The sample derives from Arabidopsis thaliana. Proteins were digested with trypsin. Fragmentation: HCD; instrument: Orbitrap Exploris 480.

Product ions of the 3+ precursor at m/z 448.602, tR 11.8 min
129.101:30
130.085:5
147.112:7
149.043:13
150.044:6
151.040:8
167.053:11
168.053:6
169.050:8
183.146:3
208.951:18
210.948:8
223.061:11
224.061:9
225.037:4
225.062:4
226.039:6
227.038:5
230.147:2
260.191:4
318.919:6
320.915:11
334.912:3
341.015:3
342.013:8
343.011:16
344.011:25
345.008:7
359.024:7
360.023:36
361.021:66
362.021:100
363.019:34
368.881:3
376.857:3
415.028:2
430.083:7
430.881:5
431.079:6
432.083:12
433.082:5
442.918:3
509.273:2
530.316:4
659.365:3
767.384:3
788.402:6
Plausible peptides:
1. KVVTKEEAQAIK (0.90)
Modifications: none | Molecular formula: C59H106N16O19 | Calculated monoisotopic mass: 1342.7820 Da | Matched intensity: 12% | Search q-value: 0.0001 | Stretches of unproven order: K1-V3, T4-K5, Q9-A10
Marked peaks:
y1-H2O	129.101
y1-NH3	130.085
y1	147.112
y4 2+	230.147
y2	260.191
p-NH3 3+	442.918
y9 2+	509.273
y5	530.316
y6	659.365
y7	788.402